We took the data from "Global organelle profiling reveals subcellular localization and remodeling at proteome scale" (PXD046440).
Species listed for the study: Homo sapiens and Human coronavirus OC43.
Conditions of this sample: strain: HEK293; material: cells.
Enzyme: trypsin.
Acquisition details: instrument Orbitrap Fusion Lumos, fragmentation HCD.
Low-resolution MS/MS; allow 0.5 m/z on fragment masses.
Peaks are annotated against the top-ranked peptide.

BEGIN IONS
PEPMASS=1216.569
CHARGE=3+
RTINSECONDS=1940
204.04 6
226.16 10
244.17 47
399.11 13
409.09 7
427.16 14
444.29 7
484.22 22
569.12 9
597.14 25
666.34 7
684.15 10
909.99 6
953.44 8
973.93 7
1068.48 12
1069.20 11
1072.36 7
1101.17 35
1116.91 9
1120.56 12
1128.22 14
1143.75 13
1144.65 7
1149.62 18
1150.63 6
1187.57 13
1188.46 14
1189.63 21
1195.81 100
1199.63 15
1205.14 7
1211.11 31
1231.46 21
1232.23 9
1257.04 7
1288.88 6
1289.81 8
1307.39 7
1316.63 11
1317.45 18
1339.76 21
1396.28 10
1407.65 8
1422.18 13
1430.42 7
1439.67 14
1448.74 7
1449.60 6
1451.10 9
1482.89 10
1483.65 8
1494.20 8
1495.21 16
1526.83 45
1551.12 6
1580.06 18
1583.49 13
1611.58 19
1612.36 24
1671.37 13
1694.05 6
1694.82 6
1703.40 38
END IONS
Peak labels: {"y2-18": 226.16, "y2": 244.17, "b4-18": 409.09, "b4": 427.16, "y4": 444.29, "b5": 484.22, "b6": 597.14, "b7-18": 666.34, "y16(2+)": 909.99, "b10-18": 953.44, "y18(2+)": 973.93, "b11": 1072.36, "b23(2+)": 1116.91, "y33(3+)": 1120.56, "b12 or y23(2+)": 1187.57, "y24(2+) or y11": 1231.46, "y25(2+)": 1288.88, "b27(2+)": 1316.63, "y28(2+)": 1439.67, "b15": 1448.74, "b15+i": 1449.60, "y29(2+)": 1482.89, "b30(2+)": 1495.21, "y32(2+)": 1611.58}
Ranked matches:
* SDSHGLSSSLTDSSSPGVGASC(cam)RPSSQPIM(ox)SQSLPK: near certain
Mods: carbamidomethylation on C22 and oxidation on M30 | Formula: C147H243N45O59S2 | Monoisotopic mass: 3646.6839 Da | Bond coverage: 15 of 35 | Protein match: SLIT-ROBO Rho GTPase-activating protein 2 (SRGAP2, O75044) | Position in protein: 852-887 | Organism: Homo sapiens | Neutral mass: 3646.685 Da | Residues whose order the peaks leave open: S1-S3, S9-T11, D12-S15, P16-V18, G19-A20, S21-R23, P24-Q27, P28-M30, S31-Q32, S33-L34, P35-K36